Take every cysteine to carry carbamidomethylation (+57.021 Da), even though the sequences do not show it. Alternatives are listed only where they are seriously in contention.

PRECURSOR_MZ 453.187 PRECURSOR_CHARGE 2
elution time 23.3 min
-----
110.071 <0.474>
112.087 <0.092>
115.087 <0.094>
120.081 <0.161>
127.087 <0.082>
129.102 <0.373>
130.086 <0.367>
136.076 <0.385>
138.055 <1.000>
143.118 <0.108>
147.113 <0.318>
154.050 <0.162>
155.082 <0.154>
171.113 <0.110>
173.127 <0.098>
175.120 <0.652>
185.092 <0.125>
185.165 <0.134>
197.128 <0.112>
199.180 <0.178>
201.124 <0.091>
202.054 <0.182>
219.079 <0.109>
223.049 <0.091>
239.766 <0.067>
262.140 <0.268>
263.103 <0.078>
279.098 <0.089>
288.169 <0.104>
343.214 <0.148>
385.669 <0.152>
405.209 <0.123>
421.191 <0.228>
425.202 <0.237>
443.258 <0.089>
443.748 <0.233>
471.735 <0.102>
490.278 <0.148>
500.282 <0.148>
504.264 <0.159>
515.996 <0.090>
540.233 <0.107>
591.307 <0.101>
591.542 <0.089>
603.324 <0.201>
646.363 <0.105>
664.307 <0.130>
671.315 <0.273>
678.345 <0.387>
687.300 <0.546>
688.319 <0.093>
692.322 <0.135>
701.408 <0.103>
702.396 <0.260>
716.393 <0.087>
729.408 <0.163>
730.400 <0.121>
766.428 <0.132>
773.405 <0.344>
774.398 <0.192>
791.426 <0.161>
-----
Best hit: AM[Oxidation]FDYDK (prob. 0.99)
Modifications: oxidation on M2
Elemental formula: C40H56N8O14S
Monoisotopic mass: 904.3637 Da
Explained intensity: 27%
Bonds covered: 5 of 6
Precursor neutral mass: 904.359 Da
Marked peaks: 687.300 (y5), 136.076 (imm. Y), 129.102 (y1-18), 130.086 (y1-17), 147.113 (y1), 262.140 (y2), 425.202 (y3), 421.191 (precursor-64(2+)), 120.081 (imm. F), 155.082 (b2-64), 219.079 (b2), 540.233 (y4)

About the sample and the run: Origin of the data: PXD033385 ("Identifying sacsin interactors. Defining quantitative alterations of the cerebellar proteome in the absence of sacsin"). The study's record names Homo sapiens and Mus musculus. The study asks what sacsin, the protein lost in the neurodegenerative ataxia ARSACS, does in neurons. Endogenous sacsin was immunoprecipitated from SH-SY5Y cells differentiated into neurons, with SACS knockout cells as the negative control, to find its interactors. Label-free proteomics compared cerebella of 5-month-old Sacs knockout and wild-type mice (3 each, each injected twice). Proteins were subjected to digestion with trypsin. MS2 fragmentation method: HCD.